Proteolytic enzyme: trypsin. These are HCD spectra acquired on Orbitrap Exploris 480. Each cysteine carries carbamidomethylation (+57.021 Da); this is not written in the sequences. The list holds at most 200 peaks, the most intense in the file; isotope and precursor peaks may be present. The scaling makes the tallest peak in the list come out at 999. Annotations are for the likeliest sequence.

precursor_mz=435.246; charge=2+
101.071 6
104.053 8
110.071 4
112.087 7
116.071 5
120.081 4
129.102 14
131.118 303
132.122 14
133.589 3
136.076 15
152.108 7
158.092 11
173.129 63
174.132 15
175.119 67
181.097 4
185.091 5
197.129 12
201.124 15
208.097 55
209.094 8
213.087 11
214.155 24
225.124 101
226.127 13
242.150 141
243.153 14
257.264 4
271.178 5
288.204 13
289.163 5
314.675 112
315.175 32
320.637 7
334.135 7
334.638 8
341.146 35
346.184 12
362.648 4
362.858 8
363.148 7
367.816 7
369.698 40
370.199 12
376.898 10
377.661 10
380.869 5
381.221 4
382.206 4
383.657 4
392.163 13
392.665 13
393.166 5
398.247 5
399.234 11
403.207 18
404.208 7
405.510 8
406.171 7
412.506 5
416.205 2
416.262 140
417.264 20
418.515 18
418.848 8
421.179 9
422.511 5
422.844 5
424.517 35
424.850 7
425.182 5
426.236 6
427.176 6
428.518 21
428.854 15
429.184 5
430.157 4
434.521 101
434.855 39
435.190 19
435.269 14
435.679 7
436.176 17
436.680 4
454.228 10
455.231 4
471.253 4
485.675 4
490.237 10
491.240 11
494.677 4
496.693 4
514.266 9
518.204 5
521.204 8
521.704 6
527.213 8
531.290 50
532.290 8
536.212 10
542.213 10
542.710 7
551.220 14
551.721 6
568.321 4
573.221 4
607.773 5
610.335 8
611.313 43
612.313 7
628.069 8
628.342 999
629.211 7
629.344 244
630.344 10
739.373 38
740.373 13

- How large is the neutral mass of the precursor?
  868.477 Da, found by subtracting 1.00728 from the m/z and multiplying the difference by 2.

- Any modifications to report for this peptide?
  No modifications to list.

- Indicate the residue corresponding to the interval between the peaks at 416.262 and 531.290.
  The interval measures 115.028 and matches aspartate (D), residue mass 115.027.

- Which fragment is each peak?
  * 175.119 = y1 +R
* 288.204 = y2 +L
* 416.262 = y3 +Q
* 531.290 = y4 +D
* 628.342 = y5 +P
* 314.675 = y5 2+
* 242.150 = b2 +LQ
* 454.228 = b4 +PD
* 158.092 = y1-NH3
* 271.178 = y2-NH3
* 399.234 = y3-NH3
* 514.266 = y4-NH3
* 610.335 = y5-H2O
* 611.313 = y5-NH3
* 739.373 = y6-NH3
* 369.698 = y6-H2O 2+
* 225.124 = b2-NH3
* 214.155 = a2
* 426.236 = a4
* 185.091 = int. PD-CO
* 213.087 = int. PD
* 341.146 = int. QPD
* 101.071 = Imm-Q
* 112.087 = Imm-R-NH3
* 226.127 = b2-NH3 13C
* 243.153 = b2 13C
* 315.175 = y5 2+ 13C
* 370.199 = y6-H2O 2+ 13C
* 417.264 = y3 13C
* 455.231 = b4 13C
* 532.290 = y4 13C
* 612.313 = y5-NH3 13C
* 629.344 = y5 13C
* 630.344 = y5 13C2
* 740.373 = y6-NH3 13C

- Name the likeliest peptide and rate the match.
  LQPDQLR
Chance of being right: 99%

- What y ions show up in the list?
  y1, y2, y3, y4 and y5.

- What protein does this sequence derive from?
  Large ribosomal subunit protein mL37 (MRPL37, Q9BZE1), residues 304 to 310.

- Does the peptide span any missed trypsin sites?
  The peptide contains none.